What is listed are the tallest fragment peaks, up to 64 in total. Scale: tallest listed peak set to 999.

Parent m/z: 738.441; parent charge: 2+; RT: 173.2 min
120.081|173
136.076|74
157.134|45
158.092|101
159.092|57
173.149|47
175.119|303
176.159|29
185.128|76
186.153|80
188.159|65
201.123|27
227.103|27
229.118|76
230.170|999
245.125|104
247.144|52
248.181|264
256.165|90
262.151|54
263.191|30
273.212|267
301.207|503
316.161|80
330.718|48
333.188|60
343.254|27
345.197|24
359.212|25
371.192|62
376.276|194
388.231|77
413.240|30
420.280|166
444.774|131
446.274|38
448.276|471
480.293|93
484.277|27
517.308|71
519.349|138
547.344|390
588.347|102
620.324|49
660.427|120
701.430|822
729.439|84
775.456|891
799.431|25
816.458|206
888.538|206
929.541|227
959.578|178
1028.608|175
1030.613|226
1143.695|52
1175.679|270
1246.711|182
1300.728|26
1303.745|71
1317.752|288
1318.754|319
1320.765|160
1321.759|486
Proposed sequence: (+229.16)-AFVIDLAALASR (very high)
Modified residues: a TMT 6/10/11-plex tag on the N-terminus
Elemental formula: C65[13C]4H115N16[15N]O18
Calculated monoisotopic mass: 1474.8711 Da
Intensity explained: 73%
Cleavages seen: 11 of 11
Protein: CCR4-NOT transcription complex subunit 1 (CNOT1, A5YKK6)
Organism: Homo sapiens
Cleavage: one end was not made by the enzyme
Labelled peaks:
  230.170 intact tag
  775.456 b5
  701.430 y7
  301.207 b1
  448.276 b2
  547.344 b3
  175.119 y1
  1175.679 y11
  273.212 a1
  929.541 y9
  1030.613 b8
  816.458 y8
  888.538 b6
  959.578 b7
  1028.608 y10
  120.081 immonium F
  420.280 a2
  519.349 a3
  660.427 b4
  245.125 y2-NH3
  588.347 y6
  158.092 y1-NH3
  256.165 internal-LAA
  729.439 p-H2O++
  316.161 y3-NH3
  229.118 internal-ID
  185.128 internal-LA
  517.308 y5
  371.192 internal-DLAA
  333.188 y3
  262.151 y2
  247.144 internal-FV
  1143.695 b9
  157.134 internal-LA-CO
  446.274 y4
  413.240 internal-IDLA
  201.123 internal-ID-CO
  799.431 y8-NH3

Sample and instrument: This sample is of Homo sapiens origin. Experimental condition: material: lung tissue; clinical group: never-smoker lung adenocarcinoma without EGFR or ALK alteration; extract: tryptic peptides, high-pH reversed-phase fraction, global proteome; fraction: 3. The digestion used trypsin. The peptide ions were fragmented by HCD; the mass spectrometer was Q Exactive.